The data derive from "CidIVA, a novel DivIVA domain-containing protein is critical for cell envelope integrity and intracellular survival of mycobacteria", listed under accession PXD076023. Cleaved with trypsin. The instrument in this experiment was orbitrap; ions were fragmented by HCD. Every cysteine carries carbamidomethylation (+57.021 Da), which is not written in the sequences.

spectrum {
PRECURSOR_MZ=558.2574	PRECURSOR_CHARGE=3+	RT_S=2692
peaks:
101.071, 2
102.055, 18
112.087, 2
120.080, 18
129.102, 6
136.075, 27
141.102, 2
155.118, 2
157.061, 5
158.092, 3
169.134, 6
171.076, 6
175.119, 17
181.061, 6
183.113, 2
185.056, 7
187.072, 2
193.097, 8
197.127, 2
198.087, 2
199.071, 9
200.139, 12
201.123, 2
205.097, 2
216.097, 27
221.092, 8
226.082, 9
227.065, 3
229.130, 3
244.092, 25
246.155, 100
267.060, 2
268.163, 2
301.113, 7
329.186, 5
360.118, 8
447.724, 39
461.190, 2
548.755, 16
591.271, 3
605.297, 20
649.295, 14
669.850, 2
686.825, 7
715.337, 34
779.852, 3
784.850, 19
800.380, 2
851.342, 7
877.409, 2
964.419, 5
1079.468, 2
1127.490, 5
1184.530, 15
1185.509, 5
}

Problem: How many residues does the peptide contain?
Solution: It has 14 residues.

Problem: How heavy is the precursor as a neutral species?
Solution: The value is 1671.750 Da, the product of (m/z − 1.00728) and 3.

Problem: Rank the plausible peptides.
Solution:
1. NEGYISDFRTEDAR (high)

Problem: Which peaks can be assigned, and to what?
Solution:
m/z 246.155: y2
m/z 447.724: y7++
m/z 715.337: y12++
m/z 216.097: a2
m/z 136.075: Y immonium
m/z 244.092: b2
m/z 605.297: y10++
m/z 102.055: E immonium
m/z 120.080: F immonium
m/z 175.119: y1
m/z 548.755: y9++
m/z 226.082: b2-H2O
m/z 221.092: internal GY
m/z 193.097: internal GY-CO
m/z 301.113: b3
m/z 686.825: y11++
m/z 779.852: y13++
m/z 229.130: y2-NH3
m/z 158.092: y1-NH3
m/z 227.065: b2-NH3
m/z 591.271: y5
m/z 112.087: R-NH3 immonium
m/z 877.409: y7-NH3
m/z 183.113: internal IS-H2O
m/z 1079.468: y9-NH3
m/z 201.123: internal IS
m/z 187.072: internal EG

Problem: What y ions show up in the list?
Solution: y1, y2, y5, y7, y9, y10, y11, y12 and y13.